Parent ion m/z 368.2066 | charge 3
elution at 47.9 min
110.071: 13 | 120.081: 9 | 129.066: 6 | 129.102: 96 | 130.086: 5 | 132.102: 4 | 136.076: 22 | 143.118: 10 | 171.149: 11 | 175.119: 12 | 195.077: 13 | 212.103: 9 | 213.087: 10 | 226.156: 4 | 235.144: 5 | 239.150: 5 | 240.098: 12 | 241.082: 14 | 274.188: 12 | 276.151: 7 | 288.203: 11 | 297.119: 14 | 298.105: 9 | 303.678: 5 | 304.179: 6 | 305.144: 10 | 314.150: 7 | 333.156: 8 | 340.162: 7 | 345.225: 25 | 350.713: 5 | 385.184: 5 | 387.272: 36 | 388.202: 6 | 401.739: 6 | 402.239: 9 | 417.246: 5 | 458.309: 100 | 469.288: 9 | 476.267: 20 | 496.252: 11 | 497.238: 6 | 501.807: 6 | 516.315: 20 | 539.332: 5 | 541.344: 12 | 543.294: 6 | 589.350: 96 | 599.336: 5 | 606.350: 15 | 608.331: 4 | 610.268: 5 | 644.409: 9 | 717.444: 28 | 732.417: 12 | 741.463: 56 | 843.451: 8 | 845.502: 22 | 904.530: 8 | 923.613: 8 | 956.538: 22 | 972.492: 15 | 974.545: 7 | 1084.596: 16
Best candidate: QEGAKMAVRL (confidence 99%)
Molecular formula: C46H83N15O14S; Theoretical neutral mass: 1101.5965 Da; Precursor mass error: +1.4 ppm; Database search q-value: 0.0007; Precursor neutral mass: 1101.598 Da; Stretches of unproven order: G3-A4
Annotation:
| m/z | ion |
|---|---|
| 129.066 | int GA |
| 132.102 | y1+ |
| 240.098 | b2-H2O+ |
| 241.082 | b2-NH3+ |
| 288.203 | y2+ |
| 297.119 | b3-H2O+ |
| 298.105 | b3-NH3+ |
| 314.150 | b6-H2O++ |
| 350.713 | y6-NH3++ |
| 387.272 | y3+ |
| 388.202 | int GAKM |
| 458.309 | y4+ |
| 496.252 | b5-H2O+ |
| 497.238 | b5-NH3+ |
| 589.350 | y5+ |
| 717.444 | y6+ |
| 845.502 | y8+ |
| 956.538 | y9-H2O+ |
| 974.545 | y9+ |

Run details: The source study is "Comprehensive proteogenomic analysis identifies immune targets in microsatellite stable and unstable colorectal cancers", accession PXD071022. The sample was prepared from Homo sapiens. Experimental condition: material: primary tumor tissue (colon); clinical group: colorectal adenocarcinoma; extract: HLA class I peptides (W6/32 immunoprecipitation). The analysis was done without digesting the sample with a protease. Which instrument? Orbitrap Ascend.